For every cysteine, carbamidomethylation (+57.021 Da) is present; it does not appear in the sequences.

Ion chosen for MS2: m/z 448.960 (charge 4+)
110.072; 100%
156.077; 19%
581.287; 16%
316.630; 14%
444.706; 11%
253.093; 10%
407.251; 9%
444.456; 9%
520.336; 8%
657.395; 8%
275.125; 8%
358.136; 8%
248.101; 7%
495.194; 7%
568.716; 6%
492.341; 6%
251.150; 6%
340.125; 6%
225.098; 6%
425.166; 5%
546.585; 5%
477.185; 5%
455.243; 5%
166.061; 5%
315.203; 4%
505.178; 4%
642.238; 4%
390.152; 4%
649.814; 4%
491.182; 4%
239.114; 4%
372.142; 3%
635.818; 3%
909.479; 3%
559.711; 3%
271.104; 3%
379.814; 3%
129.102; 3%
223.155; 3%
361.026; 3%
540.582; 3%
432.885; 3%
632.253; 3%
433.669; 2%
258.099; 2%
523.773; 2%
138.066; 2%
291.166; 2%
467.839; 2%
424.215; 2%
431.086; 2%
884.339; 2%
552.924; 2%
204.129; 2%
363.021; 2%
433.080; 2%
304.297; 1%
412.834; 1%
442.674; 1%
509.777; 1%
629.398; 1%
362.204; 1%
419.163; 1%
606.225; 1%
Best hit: RIHIHHDHDHHSDH (0.99)
Elemental formula: C75H105N31O22 | Calculated monoisotopic mass: 1791.8050 Da | Matched intensity: 84% | Bonds covered: 10 of 13 | Protein: Zinc transporter ZIP6 (SLC39A6, Q13433) | Location: 89-102
Explained peaks: [(156.08, "y1"), (271.10, "y2"), (358.14, "y3"), (495.19, "y4"), (248.10, "y4(2+)"), (632.25, "y5"), (316.63, "y5(2+)"), (884.34, "y7"), (442.67, "y7(2+)"), (568.72, "y9(2+)"), (425.17, "y10(3+)"), (407.25, "b3"), (204.13, "b3(2+)"), (520.34, "b4"), (657.40, "b5"), (909.48, "b7"), (455.24, "b7(2+)"), (523.77, "b8(2+)"), (581.29, "b9(2+)"), (649.81, "b10(2+)"), (546.59, "b13(3+)"), (138.07, "y1-H2O"), (253.09, "y2-H2O"), (340.13, "y3-H2O"), (477.19, "y4-H2O"), (433.67, "y7-H2O(2+)"), (491.18, "y8-H2O(2+)"), (559.71, "y9-H2O(2+)"), (492.34, "a4"), (629.40, "a5"), (444.46, "precursor-H2O(4+)"), (444.71, "precursor-NH3(4+)"), (223.16, "IH-CO internal"), (225.10, "HS internal"), (251.15, "IH internal"), (275.13, "HH internal"), (390.15, "HHD internal"), (505.18, "HDHD internal"), (110.07, "imm(H)")]

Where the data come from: This sample is of Homo sapiens origin. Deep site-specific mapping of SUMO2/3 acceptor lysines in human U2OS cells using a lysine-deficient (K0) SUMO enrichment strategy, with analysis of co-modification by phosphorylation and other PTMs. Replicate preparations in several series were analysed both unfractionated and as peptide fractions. Sample details: strain: U2OS; material: cells; method: Q Exactive HF; fraction: F1. Acquired with HCD fragmentation.